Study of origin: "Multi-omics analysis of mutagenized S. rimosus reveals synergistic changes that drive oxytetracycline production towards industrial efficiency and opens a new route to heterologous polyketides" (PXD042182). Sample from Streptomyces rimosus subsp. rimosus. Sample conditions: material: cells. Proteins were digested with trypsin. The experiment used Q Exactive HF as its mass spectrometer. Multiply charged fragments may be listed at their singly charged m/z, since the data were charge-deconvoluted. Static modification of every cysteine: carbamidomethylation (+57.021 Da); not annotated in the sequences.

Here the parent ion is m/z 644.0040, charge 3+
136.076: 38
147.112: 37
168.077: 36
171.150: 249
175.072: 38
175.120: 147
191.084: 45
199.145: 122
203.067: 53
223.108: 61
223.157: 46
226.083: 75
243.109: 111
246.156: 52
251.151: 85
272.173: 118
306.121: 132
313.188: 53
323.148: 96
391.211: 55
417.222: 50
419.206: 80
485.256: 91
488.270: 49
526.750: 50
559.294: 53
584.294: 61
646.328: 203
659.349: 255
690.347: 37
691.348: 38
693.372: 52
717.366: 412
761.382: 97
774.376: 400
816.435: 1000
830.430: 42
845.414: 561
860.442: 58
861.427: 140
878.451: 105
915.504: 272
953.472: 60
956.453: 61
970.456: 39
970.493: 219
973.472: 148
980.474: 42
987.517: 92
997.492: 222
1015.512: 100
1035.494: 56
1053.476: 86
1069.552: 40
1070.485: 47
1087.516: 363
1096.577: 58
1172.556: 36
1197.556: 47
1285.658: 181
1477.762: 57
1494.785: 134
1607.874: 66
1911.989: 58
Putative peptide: QGHILTNNHVVASAAQGGR
Estimated confidence: secure
Elemental formula: C80H132N30O26 | Mass error: -1.4 ppm | Precursor neutral mass: 1928.990 Da | Order taken from the database: Q1-H3, T6-N8, Q16-G18
Fragment matches: 168.077 [b2-H2O] | 171.150 [int(VV-CO)] | 175.120 [y1] | 199.145 [int(VV)] | 223.157 [int(HI-CO)] | 243.109 [int(QGG)] | 251.151 [int(HI)] | 306.121 [b3-NH3] | 323.148 [b3] | 417.222 [y4] | 419.206 [b4-NH3] | 559.294 [y6] | 646.328 [y7] | 691.348 [y14^2+] | 717.366 [y8] | 816.435 [y9] | 860.442 [b8-H2O] | 861.427 [b8-NH3] | 878.451 [b8] | 915.504 [y10] | 987.517 [a9] | 997.492 [b9-H2O] | 1015.512 [b9] | 1096.577 [b10-H2O] | 1477.762 [y15-NH3] | 1494.785 [y15] | 1607.874 [y16]